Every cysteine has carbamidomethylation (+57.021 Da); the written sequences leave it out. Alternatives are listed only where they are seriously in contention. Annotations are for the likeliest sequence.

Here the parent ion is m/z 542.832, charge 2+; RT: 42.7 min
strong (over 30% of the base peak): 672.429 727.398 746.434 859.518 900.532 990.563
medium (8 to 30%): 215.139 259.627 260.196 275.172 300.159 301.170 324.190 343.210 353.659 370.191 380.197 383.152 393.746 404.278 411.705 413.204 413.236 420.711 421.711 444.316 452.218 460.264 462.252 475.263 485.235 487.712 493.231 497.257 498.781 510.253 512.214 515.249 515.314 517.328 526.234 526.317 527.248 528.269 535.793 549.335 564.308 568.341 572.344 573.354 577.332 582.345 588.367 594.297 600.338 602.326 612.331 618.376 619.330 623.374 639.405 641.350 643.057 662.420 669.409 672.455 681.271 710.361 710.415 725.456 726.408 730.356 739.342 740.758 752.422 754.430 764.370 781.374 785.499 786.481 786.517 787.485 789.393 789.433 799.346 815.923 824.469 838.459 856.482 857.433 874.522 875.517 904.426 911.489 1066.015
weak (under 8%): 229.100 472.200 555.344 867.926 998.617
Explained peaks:
260.20,y_2
300.16,b_3
413.24,b_4
444.32,y_4
555.34,y_5-H2O
573.35,y_5
641.35,b_6
672.43,y_6
785.50,y_7
900.53,y_8
Best match: ALDLVEALIK - 90%
PTMs: none
Explained intensity: 13%
Cleavages seen: 6 of 9
Precursor neutral mass: 1083.649 Da
Stretches of unproven order: A1-L2, A7-L8, I9-K10

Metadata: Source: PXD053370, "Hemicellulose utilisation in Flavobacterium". Taxonomy: Flavobacterium sp. F52. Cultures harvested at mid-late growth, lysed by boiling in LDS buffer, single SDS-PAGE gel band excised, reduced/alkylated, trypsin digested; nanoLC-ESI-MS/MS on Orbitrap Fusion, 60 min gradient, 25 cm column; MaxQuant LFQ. Conditions of this sample: strain: DSM2064 (UW101); material: whole cells; medium: minimal A medium with xyloglucan. Proteolytic enzyme: trypsin. The instrument was Orbitrap Fusion.